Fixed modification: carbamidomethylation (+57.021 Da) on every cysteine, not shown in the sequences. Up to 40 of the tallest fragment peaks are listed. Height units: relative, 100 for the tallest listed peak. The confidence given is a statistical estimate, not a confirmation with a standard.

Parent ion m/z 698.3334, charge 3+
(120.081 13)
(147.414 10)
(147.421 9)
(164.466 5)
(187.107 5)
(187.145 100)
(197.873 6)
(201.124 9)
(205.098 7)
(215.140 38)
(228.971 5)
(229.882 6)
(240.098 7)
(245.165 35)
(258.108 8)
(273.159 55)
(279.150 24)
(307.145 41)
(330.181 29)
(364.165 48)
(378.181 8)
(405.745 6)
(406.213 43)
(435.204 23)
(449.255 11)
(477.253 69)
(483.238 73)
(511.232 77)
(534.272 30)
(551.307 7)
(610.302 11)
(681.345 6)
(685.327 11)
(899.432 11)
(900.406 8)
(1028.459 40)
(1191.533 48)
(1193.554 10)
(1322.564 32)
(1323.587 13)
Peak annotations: a2+ = 187.145; y2-NH3+ = 201.124; b2+ = 215.140; y6+ = 685.327; y8+ = 899.432; y9+ = 1028.459; y10+ = 1191.533; y11+ = 1322.564
Peptide candidates:
  TLLSVEQMYEDVSQDHAK (confidence 90%)
Measured neutral mass: 2091.978 Da
Order not shown by the fragments: T1-L2, L3-Q7, D11-V12, S13-K18

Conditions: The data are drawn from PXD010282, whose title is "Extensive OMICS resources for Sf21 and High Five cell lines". Organisms in this study: Spodoptera frugiperda and Trichoplusia ni. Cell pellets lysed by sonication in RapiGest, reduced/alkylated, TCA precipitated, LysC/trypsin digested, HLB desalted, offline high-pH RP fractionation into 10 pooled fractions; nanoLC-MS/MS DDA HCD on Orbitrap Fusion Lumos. The protein sample was treated with trypsin for digestion. The peak lists were processed by MaxQuant, which moves fragments of known charge to their 1+ m/z.